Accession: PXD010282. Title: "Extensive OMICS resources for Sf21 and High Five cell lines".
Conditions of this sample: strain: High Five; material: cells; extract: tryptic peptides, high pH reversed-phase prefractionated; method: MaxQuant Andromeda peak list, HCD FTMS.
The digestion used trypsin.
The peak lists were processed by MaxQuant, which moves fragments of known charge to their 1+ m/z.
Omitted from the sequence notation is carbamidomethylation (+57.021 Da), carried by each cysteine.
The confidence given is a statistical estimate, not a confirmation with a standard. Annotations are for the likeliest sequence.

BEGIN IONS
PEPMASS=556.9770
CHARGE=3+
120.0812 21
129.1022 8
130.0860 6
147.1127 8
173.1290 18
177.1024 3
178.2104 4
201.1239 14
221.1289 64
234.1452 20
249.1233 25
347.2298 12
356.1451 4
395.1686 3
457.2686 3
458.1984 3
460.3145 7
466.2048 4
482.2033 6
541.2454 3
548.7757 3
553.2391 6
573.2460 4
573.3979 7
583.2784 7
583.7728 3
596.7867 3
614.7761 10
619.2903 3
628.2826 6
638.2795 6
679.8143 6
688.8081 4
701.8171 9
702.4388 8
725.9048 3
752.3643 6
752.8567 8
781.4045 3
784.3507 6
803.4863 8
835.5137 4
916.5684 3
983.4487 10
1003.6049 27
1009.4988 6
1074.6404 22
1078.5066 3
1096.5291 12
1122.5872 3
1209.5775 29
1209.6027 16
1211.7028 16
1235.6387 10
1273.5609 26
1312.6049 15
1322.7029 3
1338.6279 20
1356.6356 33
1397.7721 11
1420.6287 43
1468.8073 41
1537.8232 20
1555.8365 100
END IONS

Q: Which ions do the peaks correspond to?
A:
y1-H2O: 129.10
y1-NH3: 130.09
y1: 147.11
a2: 173.13
b2: 201.12
y2: 234.15
y3: 347.23
int AADH: 395.17
int LTEL: 457.27
y4: 460.31
b11²⁺: 548.78
y5: 573.40
y6: 702.44
y14-H2O²⁺: 725.90
y7: 803.49
y8: 916.57
y9: 1003.60
y10: 1074.64
b11-H2O: 1078.51
b11: 1096.53
b12: 1209.60
y11: 1211.70
b13: 1322.70
y13: 1397.77
y14: 1468.81
y15-H2O: 1537.82
y15: 1555.84

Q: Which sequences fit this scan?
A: LSAADHASLTELLLSK
Match probability: 0.99
Competing matches: none

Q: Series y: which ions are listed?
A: y1, y2, y3, y4, y5, y6, y7, y8, y9, y10, y11, y13, y14 and y15.

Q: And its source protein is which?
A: Mediator of RNA polymerase II transcription subunit 4 (LOC113496803, A0A7E5VUE4, Trichoplusia ni), residues 37 to 52.

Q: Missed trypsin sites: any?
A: Missed cleavages: none.